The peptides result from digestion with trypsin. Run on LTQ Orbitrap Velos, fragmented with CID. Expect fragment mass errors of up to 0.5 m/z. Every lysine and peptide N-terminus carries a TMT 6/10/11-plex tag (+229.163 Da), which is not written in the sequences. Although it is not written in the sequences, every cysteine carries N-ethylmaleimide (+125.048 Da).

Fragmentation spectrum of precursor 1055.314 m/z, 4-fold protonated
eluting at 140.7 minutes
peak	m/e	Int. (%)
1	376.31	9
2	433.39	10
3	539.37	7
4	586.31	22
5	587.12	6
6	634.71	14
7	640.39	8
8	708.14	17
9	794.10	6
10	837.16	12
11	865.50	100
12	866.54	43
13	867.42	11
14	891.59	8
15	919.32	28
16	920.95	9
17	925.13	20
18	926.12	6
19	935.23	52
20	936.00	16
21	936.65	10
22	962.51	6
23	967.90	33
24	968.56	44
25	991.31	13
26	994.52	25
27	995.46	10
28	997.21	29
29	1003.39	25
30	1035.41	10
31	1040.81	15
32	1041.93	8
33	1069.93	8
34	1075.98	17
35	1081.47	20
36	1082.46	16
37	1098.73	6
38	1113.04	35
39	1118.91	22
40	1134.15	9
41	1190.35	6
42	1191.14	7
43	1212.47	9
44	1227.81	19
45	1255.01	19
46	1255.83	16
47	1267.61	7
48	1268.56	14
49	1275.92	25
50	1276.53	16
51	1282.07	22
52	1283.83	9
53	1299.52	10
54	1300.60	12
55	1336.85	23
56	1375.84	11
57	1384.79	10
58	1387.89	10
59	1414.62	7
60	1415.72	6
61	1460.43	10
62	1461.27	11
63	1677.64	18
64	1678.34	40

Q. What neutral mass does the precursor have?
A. Take the m/z, subtract 1.00728, multiply what remains by 4, and you get 4217.227 Da.

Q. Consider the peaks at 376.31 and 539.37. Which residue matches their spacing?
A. They sit 163.06 apart, and that matches tyrosine (Y) (residue mass 163.06).

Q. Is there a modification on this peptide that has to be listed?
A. Negative.

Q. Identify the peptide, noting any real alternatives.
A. DQIPSPGLMVFPKPQTALEYTFSMSEPQTYK
Match confidence: near certain, 99%

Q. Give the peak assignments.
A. {"376.31": "y1", "539.37": "y2", "640.39": "y3", "865.50": "y5", "433.39": "y5 2+", "994.52": "y6", "1081.47": "y7", "1212.47": "y8", "1299.52": "y9", "586.31": "b3", "1267.61": "b10", "1414.62": "b11", "935.23": "b13 2+", "1190.35": "b18 2+", "1255.01": "b19 2+", "1460.43": "b22 2+", "1677.64": "b26 2+", "587.12": "b3 isotope", "866.54": "y5 isotope", "995.46": "y6 isotope", "1082.46": "y7 isotope", "1415.72": "b11 isotope"}

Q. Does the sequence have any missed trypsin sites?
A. Zero.

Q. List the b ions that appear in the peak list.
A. b3, b10, b11, b13, b18, b19, b22 and b26.